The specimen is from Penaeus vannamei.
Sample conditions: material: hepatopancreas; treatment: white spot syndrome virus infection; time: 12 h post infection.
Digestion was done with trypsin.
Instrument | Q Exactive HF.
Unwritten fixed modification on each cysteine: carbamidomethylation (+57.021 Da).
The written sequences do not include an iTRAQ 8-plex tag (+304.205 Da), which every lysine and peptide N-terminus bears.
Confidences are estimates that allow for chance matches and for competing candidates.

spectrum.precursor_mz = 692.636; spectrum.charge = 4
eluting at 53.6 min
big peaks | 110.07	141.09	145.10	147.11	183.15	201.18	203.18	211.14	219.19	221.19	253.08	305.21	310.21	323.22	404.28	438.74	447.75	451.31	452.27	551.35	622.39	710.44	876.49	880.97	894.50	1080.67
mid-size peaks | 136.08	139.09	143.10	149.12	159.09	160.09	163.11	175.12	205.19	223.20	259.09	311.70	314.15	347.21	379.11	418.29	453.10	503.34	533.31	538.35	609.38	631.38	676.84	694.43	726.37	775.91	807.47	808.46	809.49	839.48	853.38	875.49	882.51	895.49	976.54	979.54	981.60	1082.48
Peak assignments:
110.07: H immonium
310.21: PLV internal
347.21: y4-NH3 2+
451.31: y1
452.27: b1
538.35: y2
551.35: b2
609.38: y3
622.39: b3
676.84: y9 2+
710.44: y4
726.37: y10 2+
775.91: y11 2+
807.47: b5
839.48: y5
876.49: b6-H2O
880.97: y13 2+
894.50: b6
976.54: y6
Proposed peptide: FVAANSLPLVVDFNHETASK, probability 99%
Calculated mass: 2766.5166 Da
Matched intensity: 33%
Cleavages seen: 15 of 19
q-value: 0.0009
Neutral mass: 2766.515 Da
Residues whose order the peaks leave open: A4-N5, P8-L9, D12-N14